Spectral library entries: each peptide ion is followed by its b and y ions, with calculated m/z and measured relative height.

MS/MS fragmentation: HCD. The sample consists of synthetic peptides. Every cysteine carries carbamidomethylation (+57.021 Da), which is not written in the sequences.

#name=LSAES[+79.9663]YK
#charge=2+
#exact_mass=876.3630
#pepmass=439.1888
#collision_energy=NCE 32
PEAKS
147.113 | 999 "y1"
201.123 | 789 "b2"
310.176 | 470 "y2"
677.254 | 260 "y5"
764.286 | 729 "y6"

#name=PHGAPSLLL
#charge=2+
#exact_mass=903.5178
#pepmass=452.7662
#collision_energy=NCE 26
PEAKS
132.102 | 170 "y1"
235.119 | 20 "b2"
245.186 | 190 "y2"
274.135 | 10 "b6(2+)"
330.677 | 60 "b7(2+)"
363.178 | 80 "b4"
387.219 | 20 "b8(2+)"
547.262 | 100 "b6"
660.346 | 999 "b7"
773.430 | 230 "b8"

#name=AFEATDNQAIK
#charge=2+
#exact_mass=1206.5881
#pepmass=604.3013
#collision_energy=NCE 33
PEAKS
147.113 | 350 "y1"
219.113 | 999 "b2"
260.197 | 150 "y2"
331.234 | 180 "y3"
348.155 | 290 "b3"
419.193 | 80 "b4"
459.293 | 90 "y4"
573.336 | 310 "y5"
688.362 | 320 "y6"
789.410 | 709 "y7"
860.447 | 869 "y8"
989.490 | 839 "y9"

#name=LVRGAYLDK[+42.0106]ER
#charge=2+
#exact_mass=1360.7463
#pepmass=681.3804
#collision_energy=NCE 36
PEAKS
175.119 | 529 "y1"
213.160 | 120 "b2"
304.162 | 50 "y2"
369.261 | 160 "b3"
426.282 | 20 "b4"
444.751 | 10 "b8(2+)"
474.267 | 869 "y3"
497.319 | 40 "b5"
575.304 | 160 "y9(2+)"
589.294 | 130 "y4"
624.838 | 60 "y10(2+)"
660.383 | 180 "b6"
702.378 | 150 "y5"
773.467 | 140 "b7"
865.441 | 200 "y6"
888.494 | 999 "b8"
936.479 | 130 "y7"
993.500 | 699 "y8"
1058.599 | 130 "b9"
1187.642 | 150 "b10"